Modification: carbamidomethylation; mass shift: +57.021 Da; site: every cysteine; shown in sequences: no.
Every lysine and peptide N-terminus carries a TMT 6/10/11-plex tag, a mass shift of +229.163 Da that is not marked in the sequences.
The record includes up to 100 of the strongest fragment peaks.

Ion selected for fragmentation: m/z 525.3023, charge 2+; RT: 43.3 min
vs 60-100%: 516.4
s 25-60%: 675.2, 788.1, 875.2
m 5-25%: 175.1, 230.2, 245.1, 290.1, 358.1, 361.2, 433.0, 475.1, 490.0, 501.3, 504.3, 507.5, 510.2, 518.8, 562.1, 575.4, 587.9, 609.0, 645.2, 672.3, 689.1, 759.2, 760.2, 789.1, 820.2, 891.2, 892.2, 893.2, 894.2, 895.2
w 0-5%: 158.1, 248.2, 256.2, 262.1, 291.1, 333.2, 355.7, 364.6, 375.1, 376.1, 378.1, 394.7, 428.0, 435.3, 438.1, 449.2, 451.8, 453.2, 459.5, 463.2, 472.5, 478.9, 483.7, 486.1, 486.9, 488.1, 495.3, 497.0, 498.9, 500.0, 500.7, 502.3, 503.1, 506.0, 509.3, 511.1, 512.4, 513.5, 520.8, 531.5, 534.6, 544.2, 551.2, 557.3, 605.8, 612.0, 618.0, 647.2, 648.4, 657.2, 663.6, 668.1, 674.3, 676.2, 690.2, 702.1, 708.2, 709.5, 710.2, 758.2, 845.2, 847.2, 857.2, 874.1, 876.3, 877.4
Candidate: MNSLLSR (secure, 98%)
Modified residues: only the fixed ones
Elemental formula: C41[13C]4H81N12[15N]O13S
Calculated mass: 1048.5902 Da
Bonds covered: 6 of 6
Source protein: Adipocyte-related X-chromosome expressed sequence 1 (Arxes1, C0HK79)
Residues: 1-7
Measured neutral mass: 1048.590 Da
Residues the ladder does not order: none
Matched peaks:
ion	m/z
y1 +R	175.1
y2 +S	262.1
y4 +LL	488.1
y6 +NS	689.1
b1 +M	361.2
b2 +N	475.1
b3 +S	562.1
b4 +L	675.2
b5 +L	788.1
b6 +S	875.2
y6-NH3	672.3
b3-H2O	544.2
b4-H2O	657.2
a1	333.2
a5	760.2
precursor-H2O^2	516.4
b4 M+1	676.2
y6 M+1	690.2
b5 M+1	789.1
b6 M+1	876.3

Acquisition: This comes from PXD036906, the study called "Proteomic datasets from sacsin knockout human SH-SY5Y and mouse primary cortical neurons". Taxonomy: Mus musculus. The sample was digested using trypsin. Tandem mass spectra were obtained by CID. Fragment masses are of low resolution, good to about 0.5 m/z.